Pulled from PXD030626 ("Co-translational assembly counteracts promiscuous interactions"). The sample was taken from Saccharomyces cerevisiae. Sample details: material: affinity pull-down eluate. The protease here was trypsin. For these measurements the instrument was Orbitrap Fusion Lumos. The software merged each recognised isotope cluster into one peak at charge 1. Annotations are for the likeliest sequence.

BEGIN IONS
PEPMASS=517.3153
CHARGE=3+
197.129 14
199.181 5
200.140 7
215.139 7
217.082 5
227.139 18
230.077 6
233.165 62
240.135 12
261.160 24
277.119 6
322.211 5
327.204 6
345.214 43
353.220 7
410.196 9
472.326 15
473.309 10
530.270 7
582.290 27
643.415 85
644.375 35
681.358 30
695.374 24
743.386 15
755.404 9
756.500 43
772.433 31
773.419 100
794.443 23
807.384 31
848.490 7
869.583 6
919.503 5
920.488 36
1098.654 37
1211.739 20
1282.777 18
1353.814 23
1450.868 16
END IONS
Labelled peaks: 345.214 y3; 473.309 y4; 643.415 y6; 322.211 y6 2+; 756.500 y7; 869.583 y8; 1098.654 y10; 1211.739 y11; 1282.777 y12; 1353.814 y13; 1450.868 y14; 197.129 b2; 681.358 b7; 794.443 b8; 327.204 y3-H2O; 230.077 internal N(+0.98)N; 240.135 internal PAA; 353.220 internal PAAL; 582.290 internal PAALN(+0.98)N
Peptide candidates: {"VPAALN(+0.98)NLIGLKPTK": "possible", "VPAALNN(+0.98)LIGLKPTK": "possible"}
From protein: Urea amidolyase (DUR1,2, P32528) | Organism: Saccharomyces cerevisiae